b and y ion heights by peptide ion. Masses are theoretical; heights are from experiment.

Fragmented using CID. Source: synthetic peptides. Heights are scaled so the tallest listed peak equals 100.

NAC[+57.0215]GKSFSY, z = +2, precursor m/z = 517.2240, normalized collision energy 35
  182.0812/36 (y1)
  186.0873/24 (b2)
  269.1132/25 (y2)
  346.1180/34 (b3)
  383.1711/4 (b7++)
  403.1394/5 (b4)
  416.1816/4 (y3)
  424.6840/39 (y7++)
  426.6871/17 (b8++)
  460.2025/29 (y8++)
  503.2137/9 (y4)
  531.2344/4 (b5)
  618.2664/4 (b6)
  631.3086/5 (y5)
  688.3301/68 (y6)
  765.3348/29 (b7)
  848.3607/100 (y7)
  852.3669/44 (b8)

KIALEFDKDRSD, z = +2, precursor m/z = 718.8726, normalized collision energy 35
  242.1863/2 (b2)
  313.2234/4 (b3)
  377.1779/32 (y3)
  409.2263/2 (b7++)
  426.3075/8 (b4)
  441.7012/3 (y7++)
  492.2049/16 (y4)
  506.2225/10 (y8++)
  555.3501/14 (b5)
  562.7646/9 (y9++)
  598.2831/100 (y10++)
  608.8379/28 (b10++)
  620.2998/84 (y5)
  652.3539/18 (b11++)
  654.8251/82 (y11++)
  702.4185/12 (b6)
  735.3268/26 (y6)
  817.4454/54 (b7)
  882.3952/77 (y7)
  945.5404/9 (b8)
  1011.4378/61 (y8)
  1060.5674/22 (b9)
  1124.5219/38 (y9)
  1195.5590/63 (y10)
  1308.6431/13 (y11)

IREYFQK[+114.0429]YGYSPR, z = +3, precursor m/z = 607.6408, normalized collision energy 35
  270.1924/3 (b2)
  272.1717/4 (y2)
  355.1870/2 (b5++)
  359.2037/14 (y3)
  371.6796/4 (y6++)
  399.2350/4 (b3)
  419.2163/4 (b6++)
  492.7485/20 (y7++)
  522.2671/19 (y4)
  540.2853/45 (b7++)
  556.7778/6 (y8++)
  562.2984/16 (b4)
  579.2885/100 (y5)
  621.8170/9 (b8++)
  630.3120/4 (y9++)
  650.3276/8 (b9++)
  709.3668/27 (b5)
  711.8437/3 (y10++)
  731.8593/8 (b10++)
  742.3519/62 (y6)
  775.3754/6 (b11++)
  776.3650/2 (y11++)
  837.4254/42 (b6)
  854.4155/14 (y12++)
  984.4897/6 (y7)
  1079.5632/2 (b7)

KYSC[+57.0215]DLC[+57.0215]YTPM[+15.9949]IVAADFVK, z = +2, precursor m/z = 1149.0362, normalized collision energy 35
  393.2496/11 (y3)
  508.2766/11 (y4)
  579.3137/11 (y5)
  650.3508/33 (y6)
  654.2552/28 (b5)
  749.4192/17 (y7)
  767.3392/22 (b6)
  862.5033/6 (y8)
  927.3699/28 (b7)
  952.9150/6 (b16++)
  1003.4570/11 (y17++)
  1084.9886/22 (y18++)
  1090.4332/50 (b8)
  1106.5914/100 (y10)
  1191.4810/89 (b9)
  1207.6392/56 (y11)
  1370.7024/39 (y12)
  1530.7332/33 (y13)
  1548.6531/11 (b12)
  1643.8171/28 (y14)
  1647.7216/22 (b13)
  1718.7587/11 (b14)
  1789.7958/11 (b15)
  1904.8228/17 (b16)

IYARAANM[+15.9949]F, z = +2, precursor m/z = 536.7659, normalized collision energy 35
  166.0863/4 (y1)
  277.1547/29 (b2)
  313.1216/15 (y2)
  348.1918/5 (b3)
  380.7086/1 (b7++)
  398.6922/3 (y7++)
  427.1646/35 (y3)
  454.2263/100 (b8++)
  480.2238/9 (y8++)
  498.2017/4 (y4)
  504.2929/49 (b4)
  569.2388/7 (y5)
  575.3300/8 (b5)
  646.3671/48 (b6)
  725.3399/13 (y6)
  760.4100/24 (b7)
  796.3770/78 (y7)
  907.4454/12 (b8)
  959.4404/9 (y8)

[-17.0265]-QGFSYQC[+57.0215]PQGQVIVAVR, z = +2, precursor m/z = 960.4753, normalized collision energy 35
  274.1874/4 (y2)
  316.1292/2 (b3)
  345.2245/40 (y3)
  403.1612/3 (b4)
  444.2929/30 (y4)
  485.2956/2 (y9++)
  533.8220/2 (y10++)
  557.3770/25 (y5)
  566.2245/7 (b5)
  613.8373/2 (y11++)
  656.4454/18 (y6)
  677.8666/14 (y12++)
  694.2831/9 (b6)
  759.3983/13 (y13++)
  784.5040/10 (y7)
  802.9143/15 (y14++)
  841.5254/18 (y8)
  854.3138/72 (b7)
  876.4485/9 (y15++)
  904.9592/9 (y16++)
  951.3665/54 (b8)
  969.5840/3 (y9)
  1066.6367/100 (y10)
  1079.4250/10 (b9)
  1136.4465/3 (b10)
  1226.6674/57 (y11)
  1264.5051/10 (b11)
  1354.7260/12 (y12)
  1363.5736/29 (b12)
  1476.6576/30 (b13)
  1575.7261/49 (b14)
  1646.7632/16 (b15)
  1745.8315/35 (b16)

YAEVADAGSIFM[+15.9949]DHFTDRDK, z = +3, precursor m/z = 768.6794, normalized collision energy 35
  235.1077/8 (b2)
  364.1503/15 (b3)
  418.2408/3 (y3)
  459.7250/2 (y7++)
  463.2187/10 (b4)
  517.2385/2 (y8++)
  534.2559/5 (b5)
  590.7562/2 (y9++)
  649.2828/6 (b6)
  664.2904/3 (y10++)
  720.3199/9 (b7)
  792.8592/30 (y13++)
  828.3777/22 (y14++)
  885.8912/48 (y15++)
  918.4428/4 (y7)
  921.4098/100 (y16++)
  943.8987/1 (b17++)
  970.9440/59 (y17++)
  977.4575/1 (b10)
  1035.4653/71 (y18++)
  1070.9839/5 (y19++)
  1079.4628/2 (b19++)